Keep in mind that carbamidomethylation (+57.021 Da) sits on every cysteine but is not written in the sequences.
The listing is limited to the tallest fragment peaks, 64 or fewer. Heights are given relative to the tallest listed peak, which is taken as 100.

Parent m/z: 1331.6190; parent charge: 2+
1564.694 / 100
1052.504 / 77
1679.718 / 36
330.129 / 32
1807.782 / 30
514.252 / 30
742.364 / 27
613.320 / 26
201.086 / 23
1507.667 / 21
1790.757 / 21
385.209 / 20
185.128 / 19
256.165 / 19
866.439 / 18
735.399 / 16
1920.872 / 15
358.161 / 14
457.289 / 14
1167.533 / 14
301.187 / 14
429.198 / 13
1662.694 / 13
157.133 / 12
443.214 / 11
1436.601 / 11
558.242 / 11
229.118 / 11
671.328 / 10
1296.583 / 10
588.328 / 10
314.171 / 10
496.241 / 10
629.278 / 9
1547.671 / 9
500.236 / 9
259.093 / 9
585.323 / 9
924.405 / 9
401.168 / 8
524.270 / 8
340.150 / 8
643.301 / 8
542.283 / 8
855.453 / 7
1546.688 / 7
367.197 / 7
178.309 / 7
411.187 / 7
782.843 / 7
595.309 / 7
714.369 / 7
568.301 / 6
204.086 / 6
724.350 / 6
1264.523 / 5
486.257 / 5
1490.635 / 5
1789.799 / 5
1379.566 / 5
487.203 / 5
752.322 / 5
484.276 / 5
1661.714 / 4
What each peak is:
301.187	y3
457.289	y4
588.328	y5
735.399	y6
866.439	y7
1052.504	y9
1167.533	y10
1296.583	y11
1507.667	y13
1564.694	y14
782.843	y14++
1679.718	y15
1807.782	y16
1920.872	y17
185.128	b2
256.165	b3
385.209	b4
514.252	b5
613.320	b6
742.364	b7
855.453	b8
1490.635	y13-NH3
1546.688	y14-H2O
1547.671	y14-NH3
1661.714	y15-H2O
1662.694	y15-NH3
1790.757	y16-NH3
367.197	b4-H2O
496.241	b5-H2O
595.309	b6-H2O
724.350	b7-H2O
157.133	a2
486.257	a5
585.323	a6
714.369	a7
201.086	int. AE
229.118	int. EV
259.093	int. EE
314.171	int. LAE
330.129	int. AEE
340.150	int. EEV-H2O
358.161	int. EEV
429.198	int. AEEV
443.214	int. LAEE
487.203	int. EEVE
Top hit: ALAEEVEIQDGPNEDGEMFMRPGK
Assignment confidence: 99%
Other contenders: -
Modifications: none | Elemental formula: C112H176N30O41S2 | Intensity explained: 85% | Protein match: Cytochrome c1, heme protein, mitochondrial (LOC113926313, A0A6J2DK02) | Protein positions: 147-170 | Organism: Zalophus californianus

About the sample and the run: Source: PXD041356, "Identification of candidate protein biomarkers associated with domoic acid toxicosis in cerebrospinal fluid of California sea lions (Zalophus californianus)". Origin (species): Zalophus californianus. Experimental condition: material: cerebrospinal fluid; setting: stranded animals in rehabilitation, collected post-mortem. Cleaved with trypsin. These spectra were measured on Orbitrap Fusion Lumos.